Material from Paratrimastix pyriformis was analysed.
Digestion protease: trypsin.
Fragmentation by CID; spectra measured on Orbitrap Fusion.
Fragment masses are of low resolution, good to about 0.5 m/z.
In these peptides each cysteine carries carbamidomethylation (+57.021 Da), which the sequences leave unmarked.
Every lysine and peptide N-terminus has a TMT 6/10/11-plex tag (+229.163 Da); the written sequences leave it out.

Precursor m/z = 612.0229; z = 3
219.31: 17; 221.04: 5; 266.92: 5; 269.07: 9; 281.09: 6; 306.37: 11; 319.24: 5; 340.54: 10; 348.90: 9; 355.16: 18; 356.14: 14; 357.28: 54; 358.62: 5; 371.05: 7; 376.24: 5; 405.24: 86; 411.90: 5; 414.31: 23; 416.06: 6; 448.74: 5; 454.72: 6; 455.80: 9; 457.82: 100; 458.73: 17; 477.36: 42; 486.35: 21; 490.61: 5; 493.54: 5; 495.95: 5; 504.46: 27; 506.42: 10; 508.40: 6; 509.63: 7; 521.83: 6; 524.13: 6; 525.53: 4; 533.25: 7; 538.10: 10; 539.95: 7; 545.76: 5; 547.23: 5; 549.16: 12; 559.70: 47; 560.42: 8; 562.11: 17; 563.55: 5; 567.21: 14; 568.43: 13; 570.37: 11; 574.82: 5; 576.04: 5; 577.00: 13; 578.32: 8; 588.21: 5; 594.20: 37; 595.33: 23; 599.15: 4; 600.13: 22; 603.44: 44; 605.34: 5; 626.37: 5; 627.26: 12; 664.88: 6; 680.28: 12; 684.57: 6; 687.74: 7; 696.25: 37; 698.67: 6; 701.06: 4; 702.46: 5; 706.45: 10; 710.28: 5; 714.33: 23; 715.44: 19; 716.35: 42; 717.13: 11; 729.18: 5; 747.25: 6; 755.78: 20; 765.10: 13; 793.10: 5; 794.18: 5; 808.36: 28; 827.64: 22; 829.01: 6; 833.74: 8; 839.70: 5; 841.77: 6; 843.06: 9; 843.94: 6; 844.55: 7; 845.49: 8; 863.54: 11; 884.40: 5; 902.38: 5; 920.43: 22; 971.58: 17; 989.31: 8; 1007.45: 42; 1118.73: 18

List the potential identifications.
IGQVSISGFPLTVSSL [99%]

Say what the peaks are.
219.31 y2 | 306.37 y3 | 405.24 y4 | 457.82 b7(2+) | 477.36 b8-H2O(2+) | 486.35 b8(2+) | 506.42 y5 | 559.70 b9(2+) | 627.26 b4 | 706.45 b12-H2O(2+) | 714.33 b5 | 716.35 y7 | 765.10 b13(2+) | 808.36 b14(2+) | 827.64 b6 | 843.06 b15-H2O(2+) | 863.54 y8 | 920.43 y9 | 971.58 b8 | 1007.45 y10 | 1118.73 b9

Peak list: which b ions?
b4, b5, b6, b7, b8, b9, b13 and b14.

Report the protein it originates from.
Dolichyl-diphosphooligosaccharide--protein glycosyltransferase 48 kDa subunit (PAPYR_4005, A0ABQ8UM99), residues 156 to 171.

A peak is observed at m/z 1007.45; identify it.
The signal at m/z 1007.45 corresponds to y10, namely the last 10 residues (SGFPLTVSSL), charge 1+.

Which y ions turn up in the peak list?
y2, y3, y4, y5, y7, y8, y9 and y10.